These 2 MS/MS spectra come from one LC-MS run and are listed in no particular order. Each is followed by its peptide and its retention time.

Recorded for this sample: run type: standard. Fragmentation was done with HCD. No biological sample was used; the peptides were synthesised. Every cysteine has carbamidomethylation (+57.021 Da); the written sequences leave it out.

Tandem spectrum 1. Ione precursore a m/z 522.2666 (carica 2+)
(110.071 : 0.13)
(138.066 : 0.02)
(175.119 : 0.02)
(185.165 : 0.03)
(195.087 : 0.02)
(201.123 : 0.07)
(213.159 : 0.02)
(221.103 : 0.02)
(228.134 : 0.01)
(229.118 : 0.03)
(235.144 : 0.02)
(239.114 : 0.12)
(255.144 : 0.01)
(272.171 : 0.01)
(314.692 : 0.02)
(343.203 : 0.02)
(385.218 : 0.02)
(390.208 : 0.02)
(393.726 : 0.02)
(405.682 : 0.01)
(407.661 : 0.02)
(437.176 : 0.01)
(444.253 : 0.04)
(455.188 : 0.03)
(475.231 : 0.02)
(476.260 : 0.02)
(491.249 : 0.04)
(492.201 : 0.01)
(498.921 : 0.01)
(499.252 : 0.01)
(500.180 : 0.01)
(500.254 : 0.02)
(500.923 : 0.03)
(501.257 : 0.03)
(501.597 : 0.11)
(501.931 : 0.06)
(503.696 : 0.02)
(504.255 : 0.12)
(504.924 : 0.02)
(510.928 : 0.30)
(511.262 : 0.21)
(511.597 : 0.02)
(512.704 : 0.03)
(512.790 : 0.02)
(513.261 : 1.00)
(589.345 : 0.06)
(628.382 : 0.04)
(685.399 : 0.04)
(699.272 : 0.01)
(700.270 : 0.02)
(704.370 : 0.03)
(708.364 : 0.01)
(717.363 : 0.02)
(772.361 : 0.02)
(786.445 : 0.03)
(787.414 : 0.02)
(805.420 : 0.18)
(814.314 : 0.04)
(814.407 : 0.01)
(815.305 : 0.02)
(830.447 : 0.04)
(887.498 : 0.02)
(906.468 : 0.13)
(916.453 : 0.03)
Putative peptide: HTTDLGFPR
How sure: 99%
Fragment annotation: 175.119 = y1 | 272.171 = y2 | 476.260 = y4 | 589.345 = y5 | 704.370 = y6 | 805.420 = y7 | 906.468 = y8 | 239.114 = b2 | 455.188 = b4 | 772.361 = b7 | 255.144 = y2-NH3 | 787.414 = y7-H2O | 221.103 = b2-H2O | 437.176 = b4-H2O | 513.261 = parent-H2O++ | 201.123 = DL-CO internal | 229.118 = DL internal | 110.071 = immonium H
tR = 26.0 min

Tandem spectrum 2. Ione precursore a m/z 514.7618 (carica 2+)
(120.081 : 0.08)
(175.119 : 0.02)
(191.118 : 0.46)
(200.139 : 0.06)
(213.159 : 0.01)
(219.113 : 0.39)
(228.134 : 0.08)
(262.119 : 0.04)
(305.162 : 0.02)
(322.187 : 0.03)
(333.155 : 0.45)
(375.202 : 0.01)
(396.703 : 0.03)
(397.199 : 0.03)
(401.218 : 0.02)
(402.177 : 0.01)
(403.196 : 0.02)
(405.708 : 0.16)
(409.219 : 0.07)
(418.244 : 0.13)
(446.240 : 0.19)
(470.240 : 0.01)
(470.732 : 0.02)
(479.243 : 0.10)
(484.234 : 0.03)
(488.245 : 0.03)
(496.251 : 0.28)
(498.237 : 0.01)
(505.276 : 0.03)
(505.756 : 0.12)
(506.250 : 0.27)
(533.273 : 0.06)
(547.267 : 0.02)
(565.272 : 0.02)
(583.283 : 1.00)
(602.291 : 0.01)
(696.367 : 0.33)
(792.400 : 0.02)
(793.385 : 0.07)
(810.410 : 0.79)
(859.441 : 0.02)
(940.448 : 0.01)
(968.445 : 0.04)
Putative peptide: AFNLSSSFR
How sure: 99%
Fragment annotation: 175.119 = y1 | 322.187 = y2 | 409.219 = y3 | 496.251 = y4 | 583.283 = y5 | 696.367 = y6 | 810.410 = y7 | 405.708 = y7++ | 479.243 = y8++ | 219.113 = b2 | 333.155 = b3 | 446.240 = b4 | 533.273 = b5 | 565.272 = y5-H2O | 792.400 = y7-H2O | 793.385 = y7-NH3 | 396.703 = y7-H2O++ | 397.199 = y7-NH3++ | 940.448 = y8-NH3 | 470.240 = y8-H2O++ | 470.732 = y8-NH3++ | 602.291 = b6-H2O | 191.118 = a2 | 305.162 = a3 | 418.244 = a4 | 505.276 = a5 | 505.756 = parent-H2O++ | 506.250 = parent-NH3++ | 200.139 = NL-CO internal | 228.134 = NL internal | 262.119 = FN internal | 375.202 = FNL internal | 120.081 = immonium F
tR = 37.6 min